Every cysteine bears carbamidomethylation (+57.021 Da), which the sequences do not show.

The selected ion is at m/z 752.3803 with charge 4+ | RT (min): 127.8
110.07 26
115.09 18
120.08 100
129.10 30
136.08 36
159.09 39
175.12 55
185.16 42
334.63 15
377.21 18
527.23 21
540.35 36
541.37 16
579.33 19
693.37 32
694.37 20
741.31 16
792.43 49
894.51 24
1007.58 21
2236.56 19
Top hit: KALNIPEQLPQWDM[Oxidation]CNFLVNLQYR
Certainty: high
Alternatives: none
Modified residues: oxidation on M14 | Calculated monoisotopic mass: 3005.4892 Da | Error: +1.0 ppm | Share of listed intensity explained: 66% | Protein match: Lysosomal protective protein (CTSA, P10619) | Species: Homo sapiens
Assigned peaks: immonium F 120.08, y1 175.12, y6 792.43, immonium W 159.09, b5 540.35, immonium Y 136.08, y5 693.37, b8 894.51, b9 1007.58, int. PQWD 527.23, y4 579.33

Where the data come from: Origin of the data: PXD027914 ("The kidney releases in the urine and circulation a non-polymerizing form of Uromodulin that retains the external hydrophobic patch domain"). The sample analysed here came from Homo sapiens. Sample details: material: urine; method: Orbitrap Exploris 480, FAIMS 3 compensation voltages, 180 min gradient. The peptides result from digestion with trypsin. Precursors were fragmented using HCD.